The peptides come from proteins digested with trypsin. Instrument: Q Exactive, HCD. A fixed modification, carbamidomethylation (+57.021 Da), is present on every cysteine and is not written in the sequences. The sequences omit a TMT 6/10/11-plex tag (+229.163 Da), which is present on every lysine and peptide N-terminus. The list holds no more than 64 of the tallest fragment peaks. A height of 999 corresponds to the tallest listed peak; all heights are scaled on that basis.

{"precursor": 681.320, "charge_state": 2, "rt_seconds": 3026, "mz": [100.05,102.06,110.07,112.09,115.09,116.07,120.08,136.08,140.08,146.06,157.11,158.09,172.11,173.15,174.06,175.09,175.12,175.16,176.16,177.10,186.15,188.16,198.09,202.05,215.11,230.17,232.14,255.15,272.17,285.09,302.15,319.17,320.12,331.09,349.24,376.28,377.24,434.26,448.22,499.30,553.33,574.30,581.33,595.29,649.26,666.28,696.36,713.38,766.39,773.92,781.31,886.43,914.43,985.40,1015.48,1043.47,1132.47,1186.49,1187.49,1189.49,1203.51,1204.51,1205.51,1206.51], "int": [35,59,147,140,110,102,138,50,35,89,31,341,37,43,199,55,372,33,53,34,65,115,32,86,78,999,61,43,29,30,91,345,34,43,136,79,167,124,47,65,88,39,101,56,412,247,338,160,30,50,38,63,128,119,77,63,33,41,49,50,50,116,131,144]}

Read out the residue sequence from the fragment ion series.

With a charge of 2+, the precursor at m/z 681.320 amounts to 1360.625 Da as a neutral molecule.

y ladder, starting at 19.018 for water plus a proton, read from the C-terminus:
y1 175.12: +156.10 = R
y2 232.14: +57.02 = G
y3 319.17: +87.03 = S
y4 448.22: +129.05 = E
y ion 666.28: +218.06 = a gap that could be A + M(+15.99), or M + S
y ion 781.31: +115.03 = D
y ion 985.40: +204.09 = a gap that could be F + G
Delta (MH+ - last y): 376.23 = F with the terminal +229.16

b ions, from the N-terminus, starting at a proton (1.007):
b1 377.24: +376.23 = F with the terminal +229.16
b2 434.26: +57.02 = G
b3 581.33: +147.07 = F
b4 696.36: +115.03 = D
b ion 914.43: +218.07 = a gap that could be A + M(+15.99), or M + S
b ion 1043.47: +129.04 = E
Interval from the last b ion to the full peptide (MH+ less H2O): 300.15 = unidentified residues

Result: FGFD<gap 218.07>ESGR, incomplete where a mass is shown.

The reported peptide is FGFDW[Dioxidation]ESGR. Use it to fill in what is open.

- W[Dioxidation]: calculated 218.069, observed 218.07
Whole peptide: calculated 1360.625 Da, measured 1360.625.

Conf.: probable, 90%
Peak annotations: E immonium (102.06); R-NH3 immonium (112.09); F immonium (120.08); y1-H2O (157.11); y1-NH3 (158.09); y1 (175.12); y2-NH3 (215.11); intact tag (230.17); y2 (232.14); y3-NH3 (302.15); y3 (319.17); internal-GFD (320.12); a1 (349.24); b1 (377.24); b2 (434.26); y4 (448.22); a3 (553.33); b3 (581.33); y5-NH3 (649.26); y5 (666.28); b4 (696.36); y6 (781.31); a5 (886.43); b5 (914.43); y8 (985.40); a6 (1015.48); b6 (1043.47)